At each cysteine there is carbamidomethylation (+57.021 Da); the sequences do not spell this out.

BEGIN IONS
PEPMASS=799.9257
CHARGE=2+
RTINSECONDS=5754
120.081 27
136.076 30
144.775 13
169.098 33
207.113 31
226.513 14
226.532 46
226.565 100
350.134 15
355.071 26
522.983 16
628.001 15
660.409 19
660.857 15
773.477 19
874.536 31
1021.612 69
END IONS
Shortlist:
  AYDDIFTITLVTAR (90%)
Modifications: none | Theoretical neutral mass: 1597.8352 Da | Precursor error: +1.0 ppm | Cleavages seen: 5 of 13 | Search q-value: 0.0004 | Measured neutral mass: 1597.837 Da
Peak identities: 120.081: imm F; 136.076: imm Y; 207.113: a2; 350.134: b3; 660.409: y6; 773.477: y7; 874.536: y8; 1021.612: y9

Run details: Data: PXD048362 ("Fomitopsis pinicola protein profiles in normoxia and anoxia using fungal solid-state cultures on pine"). Sampled organism(s): Fomitopsis pinicola. The proteins had been digested by trypsin. The mass spectrometer was Orbitrap Exploris 480.